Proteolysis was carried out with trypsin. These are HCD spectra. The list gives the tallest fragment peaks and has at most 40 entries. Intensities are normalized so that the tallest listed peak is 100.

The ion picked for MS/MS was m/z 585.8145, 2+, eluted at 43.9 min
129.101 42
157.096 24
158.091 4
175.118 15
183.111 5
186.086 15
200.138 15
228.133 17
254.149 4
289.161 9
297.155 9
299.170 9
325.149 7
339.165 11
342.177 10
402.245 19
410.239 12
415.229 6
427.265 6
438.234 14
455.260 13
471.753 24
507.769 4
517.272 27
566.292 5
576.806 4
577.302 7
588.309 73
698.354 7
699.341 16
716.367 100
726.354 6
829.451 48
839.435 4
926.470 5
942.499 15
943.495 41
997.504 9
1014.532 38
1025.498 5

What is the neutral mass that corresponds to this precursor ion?
With 1.00728 as the proton mass, (m/z − 1.00728) × 2 = 1169.614 Da.

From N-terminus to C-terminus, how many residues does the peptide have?
Number of residues: 11.

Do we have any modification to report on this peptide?
No, none to report.

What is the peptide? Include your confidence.
GVANLQADLNR
Conf.: 99%

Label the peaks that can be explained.
- y6, 716.367
- y5, 588.309
- y7, 829.451
- a2, 129.101
- y8, 943.495
- y9, 1014.532
- y4, 517.272
- b2, 157.096
- y3, 402.245
- b3, 228.133
- y6-NH3, 699.341
- int AN, 186.086
- y1, 175.118
- a3, 200.138
- b5-NH3, 438.234
- b5, 455.260
- b4, 342.177
- y9-NH3, 997.504
- int ANL, 299.170
- y2, 289.161
- precursor-NH3(2+), 577.302
- b4-NH3, 325.149
- y6-H2O, 698.354
- y7(2+), 415.229
- a5, 427.265
- b6-NH3, 566.292
- y8-NH3, 926.470
- y1-NH3, 158.091
- precursor-H2O(2+), 576.806
- y9(2+), 507.769

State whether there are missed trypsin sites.
Missed cleavages: none.

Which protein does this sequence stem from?
Prefoldin and Pericentrin/AKAP-450 centrosomal targeting domain protein (Rt10032_c03g1372, A0A511KBL0, Rhodotorula toruloides), residues 1284 to 1294 (shared; other genes: 3).